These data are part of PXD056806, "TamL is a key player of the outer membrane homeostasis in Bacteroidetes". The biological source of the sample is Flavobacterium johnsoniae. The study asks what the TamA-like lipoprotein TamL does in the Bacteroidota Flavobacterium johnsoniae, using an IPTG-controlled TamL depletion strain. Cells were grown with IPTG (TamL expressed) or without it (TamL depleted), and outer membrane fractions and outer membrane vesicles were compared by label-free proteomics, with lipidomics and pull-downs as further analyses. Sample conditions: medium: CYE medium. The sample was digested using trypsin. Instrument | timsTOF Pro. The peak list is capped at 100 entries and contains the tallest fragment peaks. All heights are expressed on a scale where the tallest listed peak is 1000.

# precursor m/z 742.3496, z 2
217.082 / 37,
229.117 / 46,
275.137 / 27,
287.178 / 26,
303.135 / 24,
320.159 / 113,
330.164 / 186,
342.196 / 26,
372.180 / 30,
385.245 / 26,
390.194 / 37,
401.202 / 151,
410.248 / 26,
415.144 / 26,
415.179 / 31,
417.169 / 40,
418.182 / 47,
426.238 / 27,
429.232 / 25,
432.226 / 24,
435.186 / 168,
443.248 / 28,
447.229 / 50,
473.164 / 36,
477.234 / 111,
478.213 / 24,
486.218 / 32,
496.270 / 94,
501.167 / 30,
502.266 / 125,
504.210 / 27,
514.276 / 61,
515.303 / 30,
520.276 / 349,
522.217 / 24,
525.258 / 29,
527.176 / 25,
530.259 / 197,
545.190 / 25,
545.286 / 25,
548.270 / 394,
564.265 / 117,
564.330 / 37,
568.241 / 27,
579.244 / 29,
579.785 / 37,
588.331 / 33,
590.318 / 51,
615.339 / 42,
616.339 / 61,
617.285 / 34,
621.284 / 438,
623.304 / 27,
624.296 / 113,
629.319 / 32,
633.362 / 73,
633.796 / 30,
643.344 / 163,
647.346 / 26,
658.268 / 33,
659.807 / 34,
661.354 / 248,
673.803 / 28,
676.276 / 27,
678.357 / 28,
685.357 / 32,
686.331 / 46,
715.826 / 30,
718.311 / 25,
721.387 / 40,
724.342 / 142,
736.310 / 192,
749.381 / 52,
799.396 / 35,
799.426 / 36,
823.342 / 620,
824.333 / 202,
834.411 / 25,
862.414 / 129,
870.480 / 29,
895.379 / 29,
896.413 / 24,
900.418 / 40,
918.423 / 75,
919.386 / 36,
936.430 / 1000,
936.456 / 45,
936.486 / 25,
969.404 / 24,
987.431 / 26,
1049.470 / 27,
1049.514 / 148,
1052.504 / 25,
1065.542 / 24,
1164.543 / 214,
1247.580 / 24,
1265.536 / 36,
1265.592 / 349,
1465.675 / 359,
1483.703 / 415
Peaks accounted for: 390.194 -> y3 | 477.234 -> y4 | 564.265 -> y5 | 621.284 -> y6 | 736.310 -> y7 | 823.342 -> y8 | 936.430 -> y9 | 1049.514 -> y10 | 525.258 -> y10^2 | 1164.543 -> y11 | 1265.592 -> y12 | 320.159 -> b3 | 435.186 -> b4 | 548.270 -> b5 | 661.354 -> b6 | 718.311 -> y7-18 | 918.423 -> y9-18 | 919.386 -> y9-17 | 1247.580 -> y12-18 | 624.296 -> y12-18^2 | 417.169 -> b4-18 | 530.259 -> b5-18 | 643.344 -> b6-18 | 520.276 -> a5 | 633.362 -> a6 | 217.082 -> internal TD | 229.117 -> internal DI | 330.164 -> internal TDI | 429.232 -> internal DILS | 443.248 -> internal TDIL
Proposed peptides: {"AFTDILSDGSSENK": 0.99}
Formula: C62H98N16O26
Error: +0.6 ppm
Cleavages seen: 10 of 13
Measured neutral mass: 1482.685 Da
Termini: one end was not made by the enzyme
Residues the ladder does not order: A1-F2, E12-K14